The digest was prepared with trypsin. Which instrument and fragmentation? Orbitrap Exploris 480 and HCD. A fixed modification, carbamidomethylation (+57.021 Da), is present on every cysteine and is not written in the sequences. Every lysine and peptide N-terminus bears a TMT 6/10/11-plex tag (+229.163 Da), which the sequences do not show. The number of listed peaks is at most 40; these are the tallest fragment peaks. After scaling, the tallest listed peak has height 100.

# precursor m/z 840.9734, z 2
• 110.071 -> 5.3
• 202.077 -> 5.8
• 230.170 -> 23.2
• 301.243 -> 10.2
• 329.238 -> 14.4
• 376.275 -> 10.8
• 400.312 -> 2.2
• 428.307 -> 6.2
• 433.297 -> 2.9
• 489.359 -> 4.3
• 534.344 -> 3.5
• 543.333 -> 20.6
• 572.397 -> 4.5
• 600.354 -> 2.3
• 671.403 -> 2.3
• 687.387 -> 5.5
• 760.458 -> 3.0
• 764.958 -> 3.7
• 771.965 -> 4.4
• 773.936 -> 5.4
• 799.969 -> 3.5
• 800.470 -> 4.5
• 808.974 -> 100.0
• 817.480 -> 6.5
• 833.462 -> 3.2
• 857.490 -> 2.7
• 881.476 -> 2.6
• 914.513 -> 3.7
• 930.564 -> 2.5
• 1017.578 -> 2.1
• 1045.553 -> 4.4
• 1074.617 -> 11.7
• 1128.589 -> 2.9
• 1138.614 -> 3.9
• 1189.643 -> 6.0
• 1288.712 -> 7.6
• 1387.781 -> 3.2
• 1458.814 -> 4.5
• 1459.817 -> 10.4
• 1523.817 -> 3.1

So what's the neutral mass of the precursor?
Computed: 1679.932 Da. Method: (m/z − 1.00728) × 2.

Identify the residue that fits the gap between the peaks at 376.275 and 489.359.
With a residue mass of 113.084, leucine or isoleucine (L/I) matches the gap of 113.084.

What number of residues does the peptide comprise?
The peptide has 12 residues.

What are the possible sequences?
VVDGSLGGMM[Oxidation]LK - 95%

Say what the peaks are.
whole tag 230.170 | a1 301.243 | b1 329.238 | y1 376.275 | a2 400.312 | b2 428.307 | y2 489.359 | b3 543.333 | y3-CH4SO 572.397 | b4 600.354 | b5 687.387 | y5-CH4SO 760.458 | b6 800.470 | precursor-CH4SO++ 808.974 | y6-CH4SO 817.480 | b7 857.490 | y6 881.476 | b8 914.513 | y7-CH4SO 930.564 | b9 1045.553 | y9-CH4SO 1074.617 | b10-CH4SO 1128.589 | y9 1138.614 | y10-CH4SO 1189.643 | y11-CH4SO 1288.712

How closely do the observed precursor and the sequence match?
m/z calculated: 840.9751. Resulting error: -2.0 ppm.

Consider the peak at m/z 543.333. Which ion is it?
m/z 543.333 is due to b3, that is, the first 3 residues (VVD), charge 1+.

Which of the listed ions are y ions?
y1, y2, y6 and y9.